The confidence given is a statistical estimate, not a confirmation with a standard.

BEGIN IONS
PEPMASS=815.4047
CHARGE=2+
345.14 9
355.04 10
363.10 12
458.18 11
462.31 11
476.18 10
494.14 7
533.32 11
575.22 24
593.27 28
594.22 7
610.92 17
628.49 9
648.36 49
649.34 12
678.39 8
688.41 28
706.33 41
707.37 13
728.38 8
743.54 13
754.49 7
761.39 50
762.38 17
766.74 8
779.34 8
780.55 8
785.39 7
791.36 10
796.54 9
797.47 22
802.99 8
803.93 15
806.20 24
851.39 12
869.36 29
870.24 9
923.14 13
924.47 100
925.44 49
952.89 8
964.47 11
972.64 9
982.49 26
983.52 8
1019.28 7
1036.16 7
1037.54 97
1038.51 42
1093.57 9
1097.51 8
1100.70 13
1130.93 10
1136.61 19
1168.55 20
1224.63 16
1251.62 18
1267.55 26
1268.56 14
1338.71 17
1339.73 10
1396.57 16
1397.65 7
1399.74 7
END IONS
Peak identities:
y3	363.10
y4	462.31
y5	533.32
y6	648.36
y7	761.39
y8	924.47
y9	1037.54
y10	1136.61
y11	1251.62
y12	1338.71
y13²⁺	743.54
b5	494.14
b6	593.27
b7	706.33
b8	869.36
b9	982.49
b10	1097.51
b11	1168.55
b12	1267.55
b13	1396.57
y3-H2O	345.14
b5-H2O	476.18
b6-H2O	575.22
b7-H2O	688.41
b8-H2O	851.39
b9-H2O	964.47
a7	678.39
b6 M+1	594.22
y6 M+1	649.34
b7 M+1	707.37
y7 M+1	762.38
b8 M+1	870.24
y8 M+1	925.44
b9 M+1	983.52
y9 M+1	1038.51
b12 M+1	1268.56
y12 M+1	1339.73
b13 M+1	1397.65
Top candidate: SGFSDVLYLDAVESK (99%)
PTMs: none | Elemental formula: C73H112N16O26 | Monoisotopic mass: 1628.7934 Da | Precursor error: +0.9 ppm | Matched intensity: 76% | Cleavages seen: 12 of 14 | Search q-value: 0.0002 | Taxon: Ceratopteris richardii | Observed mass: 1628.795 Da

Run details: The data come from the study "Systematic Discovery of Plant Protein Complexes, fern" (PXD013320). Sample origin: Ceratopteris richardii. Experimental condition: run type: fraction series; material: frond extract; extract: native extract, size exclusion chromatography. The digestion used trypsin. The instrument used was Orbitrap Fusion. MS2 resolution: low (0.5 m/z tolerance).